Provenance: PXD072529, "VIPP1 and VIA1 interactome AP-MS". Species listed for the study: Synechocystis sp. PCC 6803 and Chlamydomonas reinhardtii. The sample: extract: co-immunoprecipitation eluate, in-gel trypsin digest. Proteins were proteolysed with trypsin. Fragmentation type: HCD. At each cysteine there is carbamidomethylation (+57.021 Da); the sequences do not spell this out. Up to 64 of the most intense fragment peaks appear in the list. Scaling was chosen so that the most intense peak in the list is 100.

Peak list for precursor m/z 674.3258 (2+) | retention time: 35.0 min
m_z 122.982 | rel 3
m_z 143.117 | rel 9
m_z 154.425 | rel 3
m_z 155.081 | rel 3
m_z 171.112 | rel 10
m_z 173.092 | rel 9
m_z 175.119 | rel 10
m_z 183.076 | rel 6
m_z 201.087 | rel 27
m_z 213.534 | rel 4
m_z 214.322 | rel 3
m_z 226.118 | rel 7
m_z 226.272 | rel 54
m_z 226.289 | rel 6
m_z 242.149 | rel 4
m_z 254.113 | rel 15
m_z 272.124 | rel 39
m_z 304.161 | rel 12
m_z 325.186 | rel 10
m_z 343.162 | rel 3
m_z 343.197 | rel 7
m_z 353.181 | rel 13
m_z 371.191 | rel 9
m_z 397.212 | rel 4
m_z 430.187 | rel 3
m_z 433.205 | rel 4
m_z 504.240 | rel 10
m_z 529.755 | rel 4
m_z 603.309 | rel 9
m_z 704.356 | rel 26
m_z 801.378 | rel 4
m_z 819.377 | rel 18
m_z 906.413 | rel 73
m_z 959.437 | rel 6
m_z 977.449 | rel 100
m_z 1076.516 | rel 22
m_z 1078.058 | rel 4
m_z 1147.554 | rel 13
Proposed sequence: EAAVASDTVAEER 0.99
Modifications: none | Monoisotopic mass: 1346.6314 Da | Mass error: +4.2 ppm | Explained intensity: 81% | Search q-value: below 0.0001 | From protein: Uncharacterized protein (CHLRE_12g497350v5, A0A2K3D3G3) | Location: 1197-1209 | Neutral mass: 1346.637 Da
Assigned peaks:
m_z 122.982 | rel 3 | id ?
m_z 143.117 | rel 9 | id int(AV-CO)
m_z 154.425 | rel 3 | id ?
m_z 155.081 | rel 3 | id ?
m_z 171.112 | rel 10 | id int(AV)
m_z 173.092 | rel 9 | id a2
m_z 175.119 | rel 10 | id y1
m_z 183.076 | rel 6 | id b2-H2O
m_z 201.087 | rel 27 | id b2
m_z 213.534 | rel 4 | id ?
m_z 214.322 | rel 3 | id ?
m_z 226.118 | rel 7 | id ?
m_z 226.272 | rel 54 | id ?
m_z 226.289 | rel 6 | id ?
m_z 242.149 | rel 4 | id int(AAV)
m_z 254.113 | rel 15 | id b3-H2O
m_z 272.124 | rel 39 | id b3
m_z 304.161 | rel 12 | id y2
m_z 325.186 | rel 10 | id ?
m_z 343.162 | rel 3 | id ?
m_z 343.197 | rel 7 | id a4
m_z 353.181 | rel 13 | id b4-H2O
m_z 371.191 | rel 9 | id b4
m_z 397.212 | rel 4 | id ?
m_z 430.187 | rel 3 | id ?
m_z 433.205 | rel 4 | id y3
m_z 504.240 | rel 10 | id y4
m_z 529.755 | rel 4 | id y10-H2O++
m_z 603.309 | rel 9 | id y5
m_z 704.356 | rel 26 | id y6
m_z 801.378 | rel 4 | id y7-H2O
m_z 819.377 | rel 18 | id y7
m_z 906.413 | rel 73 | id y8
m_z 959.437 | rel 6 | id y9-H2O
m_z 977.449 | rel 100 | id y9
m_z 1076.516 | rel 22 | id y10
m_z 1078.058 | rel 4 | id ?
m_z 1147.554 | rel 13 | id y11